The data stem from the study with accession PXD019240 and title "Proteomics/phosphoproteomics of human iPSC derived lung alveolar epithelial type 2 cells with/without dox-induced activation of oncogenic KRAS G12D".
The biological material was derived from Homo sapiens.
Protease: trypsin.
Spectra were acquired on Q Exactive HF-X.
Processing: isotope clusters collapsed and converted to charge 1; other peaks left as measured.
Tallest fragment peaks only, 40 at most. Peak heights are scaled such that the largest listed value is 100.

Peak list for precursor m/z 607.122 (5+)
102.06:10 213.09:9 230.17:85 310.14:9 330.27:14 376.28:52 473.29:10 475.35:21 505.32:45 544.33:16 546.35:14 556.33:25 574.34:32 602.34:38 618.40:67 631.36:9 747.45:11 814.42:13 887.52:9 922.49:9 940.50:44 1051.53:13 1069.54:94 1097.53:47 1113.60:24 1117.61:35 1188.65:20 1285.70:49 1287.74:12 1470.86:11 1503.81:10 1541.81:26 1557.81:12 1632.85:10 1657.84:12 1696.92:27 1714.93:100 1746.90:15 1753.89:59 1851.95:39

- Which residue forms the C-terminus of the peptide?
  That is lysine (K).

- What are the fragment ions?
  y1 +K(tmt) 376.28
y2 +E 505.32
y5 +ERP 887.52
y7 +TE 1117.61
y8 +A 1188.65
y9 +P 1285.70
y12 +EEN 1657.84
b3 +(tmt)-VSQ 544.33
b4 +S 631.36
b8 1287.74
b10 +SE 1503.81
b11 +E 1632.85
b12 +N 1746.90
b13++ +P 922.49
imm. E 102.06
intact tag 230.17

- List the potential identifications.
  {"(tmt)-VSQSPSK(tmt)DSEENPATEERPEK(tmt)": "secure"}

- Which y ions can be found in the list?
  y1, y2, y5, y7, y8, y9 and y12.

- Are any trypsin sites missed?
  The chain stayed uncut after K7, which makes 1.